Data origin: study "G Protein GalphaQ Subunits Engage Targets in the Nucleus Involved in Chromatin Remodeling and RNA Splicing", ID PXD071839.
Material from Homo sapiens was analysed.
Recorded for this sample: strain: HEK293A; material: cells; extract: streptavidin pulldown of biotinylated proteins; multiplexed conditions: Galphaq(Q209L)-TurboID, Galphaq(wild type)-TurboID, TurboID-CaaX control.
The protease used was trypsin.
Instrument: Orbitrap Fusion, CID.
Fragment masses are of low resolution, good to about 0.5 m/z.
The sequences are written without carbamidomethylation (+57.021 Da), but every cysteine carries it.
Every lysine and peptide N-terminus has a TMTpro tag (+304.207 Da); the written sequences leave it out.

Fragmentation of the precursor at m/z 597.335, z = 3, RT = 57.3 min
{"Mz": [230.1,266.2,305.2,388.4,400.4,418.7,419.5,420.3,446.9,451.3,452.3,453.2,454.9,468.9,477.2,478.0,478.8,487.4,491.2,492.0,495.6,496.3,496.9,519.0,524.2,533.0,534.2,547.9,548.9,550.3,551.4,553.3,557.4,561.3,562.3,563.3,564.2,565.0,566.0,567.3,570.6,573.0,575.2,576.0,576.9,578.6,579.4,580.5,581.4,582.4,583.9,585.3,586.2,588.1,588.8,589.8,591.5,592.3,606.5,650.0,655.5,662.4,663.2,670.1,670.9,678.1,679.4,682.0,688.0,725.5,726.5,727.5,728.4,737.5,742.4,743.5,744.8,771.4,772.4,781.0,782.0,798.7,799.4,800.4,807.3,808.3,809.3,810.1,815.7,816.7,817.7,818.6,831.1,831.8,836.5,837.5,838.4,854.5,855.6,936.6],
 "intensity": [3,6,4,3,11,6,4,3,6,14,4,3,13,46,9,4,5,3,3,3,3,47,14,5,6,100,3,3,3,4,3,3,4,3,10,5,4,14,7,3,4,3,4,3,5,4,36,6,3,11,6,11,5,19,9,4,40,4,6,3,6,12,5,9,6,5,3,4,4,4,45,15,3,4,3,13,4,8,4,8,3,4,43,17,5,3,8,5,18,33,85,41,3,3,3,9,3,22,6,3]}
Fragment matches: 451.3 y1, 579.4 y2, 726.5 y3, 854.5 y4, 496.3 y5++, 565.0 y6++, 662.4 b4, 799.4 b5, 400.4 b5++, 936.6 b6, 468.9 b6++, 533.0 b7++, 562.3 y2-NH3, 837.5 y4-NH3, 591.5 p-H2O+++, 452.3 y1 isotope, 580.5 y2 isotope, 663.2 b4 isotope, 727.5 y3 isotope, 800.4 b5 isotope, 838.4 y4-NH3 isotope, 855.6 y4 isotope
Rank 1: SGNVHHQFQK
Estimated confidence: near certain
Alternatives: nothing close
Modifications: only the fixed ones; Elemental formula: C67[13C]14H126N20[15N]4O21; Calculated mass: 1788.9880 Da; Bonds covered: 6 of 9; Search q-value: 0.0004; Residues the ladder does not order: S1-V4